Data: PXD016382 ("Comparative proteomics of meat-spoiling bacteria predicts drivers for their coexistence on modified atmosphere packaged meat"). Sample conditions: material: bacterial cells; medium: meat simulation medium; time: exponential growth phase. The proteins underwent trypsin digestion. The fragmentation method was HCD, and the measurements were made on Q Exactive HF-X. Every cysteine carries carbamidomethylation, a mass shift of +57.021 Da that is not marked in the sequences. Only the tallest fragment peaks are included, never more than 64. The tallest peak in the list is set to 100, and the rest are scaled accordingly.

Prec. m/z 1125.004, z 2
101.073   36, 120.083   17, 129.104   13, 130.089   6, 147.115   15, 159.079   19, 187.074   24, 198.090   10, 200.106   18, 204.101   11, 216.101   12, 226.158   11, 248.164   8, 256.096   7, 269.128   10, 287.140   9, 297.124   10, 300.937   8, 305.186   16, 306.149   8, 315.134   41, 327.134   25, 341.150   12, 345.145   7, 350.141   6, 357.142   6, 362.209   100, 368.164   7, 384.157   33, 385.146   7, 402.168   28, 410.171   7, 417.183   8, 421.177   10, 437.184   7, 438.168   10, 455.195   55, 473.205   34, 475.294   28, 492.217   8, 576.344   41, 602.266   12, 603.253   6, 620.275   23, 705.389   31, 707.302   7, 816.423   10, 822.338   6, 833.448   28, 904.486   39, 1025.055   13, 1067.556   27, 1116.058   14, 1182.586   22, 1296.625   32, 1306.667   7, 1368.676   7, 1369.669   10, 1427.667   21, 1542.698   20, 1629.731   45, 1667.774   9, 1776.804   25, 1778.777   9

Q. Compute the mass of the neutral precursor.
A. A neutral mass of 2247.993 Da follows from (m/z − 1.00728) × 2.

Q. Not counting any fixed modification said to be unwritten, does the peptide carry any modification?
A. No.

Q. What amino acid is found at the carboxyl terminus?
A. Lysine, K.

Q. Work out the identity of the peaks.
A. 147.115 -> y1, 248.164 -> y2, 305.186 -> y3, 362.209 -> y4, 475.294 -> y5, 576.344 -> y6, 705.389 -> y7, 833.448 -> y8, 904.486 -> y9, 1067.556 -> y10, 1182.586 -> y11, 1296.625 -> y12, 1427.667 -> y13, 1542.698 -> y14, 1629.731 -> y15, 1776.804 -> y16, 187.074 -> b2, 315.134 -> b3, 402.168 -> b4, 473.205 -> b5, 620.275 -> b6, 822.338 -> b8, 129.104 -> y1-H2O, 130.089 -> y1-NH3, 816.423 -> y8-NH3, 297.124 -> b3-H2O, 384.157 -> b4-H2O, 455.195 -> b5-H2O, 602.266 -> b6-H2O, 603.253 -> b6-NH3, 159.079 -> a2, 287.140 -> a3, 198.090 -> internal QS-H2O, 200.106 -> internal AQ, 216.101 -> internal QS, 306.149 -> internal SAF, 350.141 -> internal FSD, 421.177 -> internal AFSD, 492.217 -> internal YAQE, 101.073 -> imm Q, 120.083 -> imm F

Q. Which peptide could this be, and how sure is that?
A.
- DAQSAFSDMNDYAQETIGGTK, 99%

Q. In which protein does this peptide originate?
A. Efflux ABC transporter (ATP-binding protein) (bmrC, A0A2X0QUT4, Brochothrix thermosphacta), residues 188 to 208; it is shared, with other genes numbering 1.